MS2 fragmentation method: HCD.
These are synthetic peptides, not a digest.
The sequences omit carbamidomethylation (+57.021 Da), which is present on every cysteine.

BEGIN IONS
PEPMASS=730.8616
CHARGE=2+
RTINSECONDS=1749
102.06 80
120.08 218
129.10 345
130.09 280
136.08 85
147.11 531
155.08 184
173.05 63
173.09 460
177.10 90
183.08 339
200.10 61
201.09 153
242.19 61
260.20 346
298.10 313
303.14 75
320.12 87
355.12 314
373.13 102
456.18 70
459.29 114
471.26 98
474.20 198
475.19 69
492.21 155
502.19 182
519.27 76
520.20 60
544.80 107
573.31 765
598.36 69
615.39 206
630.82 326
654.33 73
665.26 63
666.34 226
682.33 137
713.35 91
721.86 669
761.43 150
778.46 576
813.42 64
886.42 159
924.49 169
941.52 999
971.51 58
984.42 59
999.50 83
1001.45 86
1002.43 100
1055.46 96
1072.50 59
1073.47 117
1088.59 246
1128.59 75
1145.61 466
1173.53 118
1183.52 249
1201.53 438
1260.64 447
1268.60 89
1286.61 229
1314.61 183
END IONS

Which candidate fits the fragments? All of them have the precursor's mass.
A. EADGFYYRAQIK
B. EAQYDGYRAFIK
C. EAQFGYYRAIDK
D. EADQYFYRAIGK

Option A, EADGFYYRAQIK. b and y ions that find a matching peak: 21 for A, 9 for B, 6 for C and 9 for D.

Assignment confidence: 99%
Fragment matches:
147.11	y1
260.20	y2
459.29	y4
615.39	y5
778.46	y6
941.52	y7
471.26	y7(2+)
1088.59	y8
544.80	y8(2+)
1145.61	y9
573.31	y9(2+)
1260.64	y10
630.82	y10(2+)
666.34	y11(2+)
201.09	b2
373.13	b4
520.20	b5
1002.43	b8
1073.47	b9
1201.53	b10
1314.61	b11
129.10	y1-H2O
130.09	y1-NH3
242.19	y2-H2O
598.36	y5-NH3
761.43	y6-NH3
924.49	y7-NH3
1128.59	y9-NH3
183.08	b2-H2O
298.10	b3-H2O
355.12	b4-H2O
502.19	b5-H2O
665.26	b6-H2O
984.42	b8-H2O
1055.46	b9-H2O
1183.52	b10-H2O
102.06	a1
173.09	a2
492.21	a5
1173.53	a10
1286.61	a11
721.86	precursor-H2O(2+)
173.05	DG internal
200.10	AQ internal
320.12	DGF internal
474.20	FYY internal
519.27	YRAQ internal
120.08	Imm-F
136.08	Imm-Y